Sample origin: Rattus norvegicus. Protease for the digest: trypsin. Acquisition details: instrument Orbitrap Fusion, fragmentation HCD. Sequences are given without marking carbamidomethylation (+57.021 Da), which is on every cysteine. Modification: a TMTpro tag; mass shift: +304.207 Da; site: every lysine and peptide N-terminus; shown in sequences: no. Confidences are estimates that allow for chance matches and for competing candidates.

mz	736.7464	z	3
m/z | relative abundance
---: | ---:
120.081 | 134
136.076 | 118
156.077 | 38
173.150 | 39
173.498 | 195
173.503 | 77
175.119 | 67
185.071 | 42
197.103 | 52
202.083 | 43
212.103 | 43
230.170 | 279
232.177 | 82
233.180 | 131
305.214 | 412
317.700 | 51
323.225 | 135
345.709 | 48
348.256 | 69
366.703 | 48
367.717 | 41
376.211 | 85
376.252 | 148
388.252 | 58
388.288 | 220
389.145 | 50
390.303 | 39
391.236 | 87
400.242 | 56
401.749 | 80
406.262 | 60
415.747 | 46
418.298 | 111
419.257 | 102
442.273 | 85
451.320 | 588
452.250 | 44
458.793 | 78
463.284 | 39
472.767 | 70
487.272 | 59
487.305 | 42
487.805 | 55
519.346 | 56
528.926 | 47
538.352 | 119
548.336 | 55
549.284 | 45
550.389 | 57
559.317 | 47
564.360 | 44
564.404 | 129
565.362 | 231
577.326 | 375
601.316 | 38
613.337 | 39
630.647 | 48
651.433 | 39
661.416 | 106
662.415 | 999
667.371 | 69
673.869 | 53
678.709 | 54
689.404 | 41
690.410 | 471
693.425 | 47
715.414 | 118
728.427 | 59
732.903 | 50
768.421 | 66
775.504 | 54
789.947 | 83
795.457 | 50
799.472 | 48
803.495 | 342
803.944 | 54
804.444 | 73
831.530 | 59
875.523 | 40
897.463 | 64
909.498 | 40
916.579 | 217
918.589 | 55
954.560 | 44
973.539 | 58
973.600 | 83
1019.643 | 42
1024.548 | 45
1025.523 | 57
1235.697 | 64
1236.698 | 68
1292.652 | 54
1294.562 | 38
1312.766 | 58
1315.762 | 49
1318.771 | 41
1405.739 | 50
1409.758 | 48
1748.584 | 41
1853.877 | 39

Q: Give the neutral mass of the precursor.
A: The expression (m/z − 1.00728) × 3 evaluates to 2207.217 Da.

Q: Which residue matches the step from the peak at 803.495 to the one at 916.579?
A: The peaks are 113.084 apart, matching leucine or isoleucine (L/I) with residue mass 113.084.

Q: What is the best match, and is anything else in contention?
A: ASNLLLGFDSSHPNK
Conf.: firm, 99%
Not ruled out: -

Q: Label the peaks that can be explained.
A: 662.415 is y3, 451.320 is y1, 690.410 is b4, 305.214 is cleaved tag, 577.326 is b3, 803.495 is b5, 565.362 is y2, 916.579 is b6, 376.252 is b1, 120.081 is immonium F, 973.600 is b7, 348.256 is a1, 1236.698 is b9 isotope, 1235.697 is b9, 487.272 is y6^2, 973.539 is y6, 400.242 is y4^2, 548.336 is y2-NH3, 1292.652 is y9, 775.504 is a5, 1405.739 is y10, 1409.758 is b11, 799.472 is y4, 559.317 is b3-H2O, 202.083 is int. SN, 212.103 is int. PN, 463.284 is b2